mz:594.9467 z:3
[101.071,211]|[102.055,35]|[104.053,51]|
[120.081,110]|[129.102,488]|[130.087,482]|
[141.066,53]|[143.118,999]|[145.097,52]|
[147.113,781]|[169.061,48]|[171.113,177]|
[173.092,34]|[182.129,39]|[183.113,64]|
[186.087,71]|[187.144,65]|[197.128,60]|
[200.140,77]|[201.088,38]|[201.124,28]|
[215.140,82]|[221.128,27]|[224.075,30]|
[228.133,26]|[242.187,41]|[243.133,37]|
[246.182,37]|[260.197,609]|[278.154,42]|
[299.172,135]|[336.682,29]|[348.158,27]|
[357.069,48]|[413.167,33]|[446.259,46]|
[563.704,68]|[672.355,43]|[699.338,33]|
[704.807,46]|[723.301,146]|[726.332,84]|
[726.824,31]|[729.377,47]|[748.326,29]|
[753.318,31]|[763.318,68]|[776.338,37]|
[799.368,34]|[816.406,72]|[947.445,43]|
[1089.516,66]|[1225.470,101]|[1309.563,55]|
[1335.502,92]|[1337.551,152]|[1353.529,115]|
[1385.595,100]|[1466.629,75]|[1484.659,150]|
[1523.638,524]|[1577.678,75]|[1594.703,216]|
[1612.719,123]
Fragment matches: 147.113: y1 +K, 260.197: y2 +I, 446.259: y4 +AD, 672.355: y6 +PE, 336.682: y6++, 729.377: y7 +G, 816.406: y8 +S, 947.445: y9 +M, 1385.595: y13, 1484.659: y14 +V, 1612.719: y15 +Q, 171.113: b2 +GI, 299.172: b3 +Q, 723.301: b7, 1523.638: b15, 129.102: y1-H2O, 130.087: y1-NH3, 242.187: y2-H2O, 1594.703: y15-H2O, 143.118: a2, 173.092: int. EA-CO, 200.140: int. QV-CO, 201.088: int. EA, 228.133: int. QV, 413.167: int. PEAD, 101.071: immonium Q, 102.055: immonium E, 104.053: immonium M
Best hit: GIQVGTEIMSGPEADIK with a calcium ion in place of two protons (+37.947 Da); the site is not settled
Confidence: highly likely
Could also be: -
Protein: Large ribosomal subunit protein uL2 (rplB, P42919); Residues: 109-125; Precursor neutral mass: 1781.818 Da

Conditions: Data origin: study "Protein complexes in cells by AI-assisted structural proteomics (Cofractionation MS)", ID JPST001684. The biological source of the sample is Bacillus subtilis subsp. subtilis str. 168. Experimental condition: strain: 168. Proteins were cut into peptides with trypsin. The data come from Q Exactive.